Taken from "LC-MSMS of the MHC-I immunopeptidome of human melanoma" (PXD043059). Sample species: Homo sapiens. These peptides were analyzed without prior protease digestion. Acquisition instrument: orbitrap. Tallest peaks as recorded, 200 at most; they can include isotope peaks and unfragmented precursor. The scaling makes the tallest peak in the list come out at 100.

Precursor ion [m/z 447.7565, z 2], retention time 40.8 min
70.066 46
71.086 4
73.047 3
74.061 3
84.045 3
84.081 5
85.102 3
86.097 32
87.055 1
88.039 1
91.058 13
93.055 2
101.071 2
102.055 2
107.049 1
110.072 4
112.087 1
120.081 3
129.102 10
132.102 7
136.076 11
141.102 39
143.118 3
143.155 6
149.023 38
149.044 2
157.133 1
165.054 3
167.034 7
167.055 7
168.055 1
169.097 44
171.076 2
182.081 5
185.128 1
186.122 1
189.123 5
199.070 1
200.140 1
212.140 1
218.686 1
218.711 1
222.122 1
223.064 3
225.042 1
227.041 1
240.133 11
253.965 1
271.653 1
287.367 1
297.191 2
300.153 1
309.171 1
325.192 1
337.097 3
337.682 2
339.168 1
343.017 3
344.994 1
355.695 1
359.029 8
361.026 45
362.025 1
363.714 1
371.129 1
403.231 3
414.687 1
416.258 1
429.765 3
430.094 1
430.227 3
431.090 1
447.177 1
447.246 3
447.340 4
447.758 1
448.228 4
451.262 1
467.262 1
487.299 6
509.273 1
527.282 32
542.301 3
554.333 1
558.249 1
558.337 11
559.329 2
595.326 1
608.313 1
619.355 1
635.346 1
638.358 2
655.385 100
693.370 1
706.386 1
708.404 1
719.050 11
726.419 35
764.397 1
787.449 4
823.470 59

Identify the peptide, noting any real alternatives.
APAKPPGSGL (99%)

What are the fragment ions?
immonium P: 70.066
immonium K-NH3: 84.081
immonium L/I: 86.097
y1: 132.102
a2: 141.102
b2: 169.097
y2: 189.123
internal AK: 200.140
a3: 212.140
b3-H2O: 222.122
b3: 240.133
internal PAK: 297.191
internal PPGS: 339.168
y8++: 363.714
y9-H2O++: 403.231
y5: 430.227
precursor++: 447.758
y6-H2O: 509.273
y6: 527.282
b7: 619.355
y7-NH3: 638.358
y7: 655.385
b8: 706.386
y8-H2O: 708.404
y8: 726.419
y9: 823.470

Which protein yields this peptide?
CD99 antigen-like protein 2 (CD99L2, Q8TCZ2), residues 62 to 71.